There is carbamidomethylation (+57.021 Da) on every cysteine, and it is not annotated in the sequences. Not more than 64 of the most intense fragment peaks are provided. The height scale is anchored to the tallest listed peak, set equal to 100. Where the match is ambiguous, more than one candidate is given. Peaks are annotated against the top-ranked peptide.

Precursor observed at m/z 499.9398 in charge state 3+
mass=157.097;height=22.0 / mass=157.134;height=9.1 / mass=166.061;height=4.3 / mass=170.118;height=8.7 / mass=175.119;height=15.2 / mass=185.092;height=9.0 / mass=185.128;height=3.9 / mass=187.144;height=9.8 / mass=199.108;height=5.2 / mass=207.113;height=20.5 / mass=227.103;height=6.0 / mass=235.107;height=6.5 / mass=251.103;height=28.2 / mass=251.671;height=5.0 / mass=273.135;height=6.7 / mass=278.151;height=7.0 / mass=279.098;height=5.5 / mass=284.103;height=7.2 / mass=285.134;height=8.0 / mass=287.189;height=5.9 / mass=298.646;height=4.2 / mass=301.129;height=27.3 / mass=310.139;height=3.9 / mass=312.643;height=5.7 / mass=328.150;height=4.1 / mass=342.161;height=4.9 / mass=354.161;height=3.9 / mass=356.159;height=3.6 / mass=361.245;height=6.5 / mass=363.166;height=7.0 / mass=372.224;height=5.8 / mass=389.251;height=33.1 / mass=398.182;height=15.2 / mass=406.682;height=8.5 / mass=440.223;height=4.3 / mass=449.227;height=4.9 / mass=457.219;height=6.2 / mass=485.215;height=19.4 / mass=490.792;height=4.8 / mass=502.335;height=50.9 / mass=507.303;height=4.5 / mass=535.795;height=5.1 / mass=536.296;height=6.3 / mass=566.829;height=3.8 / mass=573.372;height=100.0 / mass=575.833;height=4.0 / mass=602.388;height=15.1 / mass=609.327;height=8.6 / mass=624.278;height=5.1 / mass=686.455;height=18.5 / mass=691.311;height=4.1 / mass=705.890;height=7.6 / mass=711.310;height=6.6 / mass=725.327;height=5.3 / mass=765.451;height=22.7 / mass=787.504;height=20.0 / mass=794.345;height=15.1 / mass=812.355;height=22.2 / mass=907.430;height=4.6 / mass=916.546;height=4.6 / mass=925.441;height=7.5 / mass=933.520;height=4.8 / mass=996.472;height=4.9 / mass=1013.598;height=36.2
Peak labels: y1 = 175.12, y2 = 389.25, y3 = 502.34, y3^2 = 251.67, y4 = 573.37, y4^2 = 287.19, y5 = 686.46, y6 = 787.50, y7 = 916.55, y8 = 1013.60, y8^2 = 507.30, y9^2 = 575.83, y11^2 = 705.89, b2 = 185.09, b4 = 485.22, b6 = 711.31, b6^2 = 356.16, b7 = 812.36, b7^2 = 406.68, b8 = 925.44, b9 = 996.47, y2-NH3 = 372.22, y9-H2O^2 = 566.83, b7-H2O = 794.35, b8-H2O = 907.43, a2 = 157.10, a4 = 457.22, internal LA-CO = 157.13, internal LA = 185.13, internal PE-CO = 199.11, internal PE = 227.10, internal YH-CO = 273.14, internal YH = 301.13, internal PET-H2O = 310.14, internal PET = 328.15, internal PYH = 398.18, internal PYHPE = 624.28, internal PYHPET = 725.33
Peptide: SPYHPETLAIK[hydroxyisobutyryl]R, 90%
Modified residues: hydroxyisobutyrylation on K11
Precursor mass error: -0.8 ppm
Matched intensity: 71%
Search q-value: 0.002
Neutral mass: 1496.798 Da
Order not shown by the fragments: none

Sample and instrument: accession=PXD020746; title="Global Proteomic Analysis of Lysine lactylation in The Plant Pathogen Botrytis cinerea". The sample: organism: Botrytis cinerea; strain: B05.10; material: mycelium; genotype: wild type; medium: YEPD; extract: anti-lactyllysine enriched tryptic peptides. The peptides result from digestion with trypsin. Peptides were fragmented with HCD and the spectra were recorded on Q Exactive HF.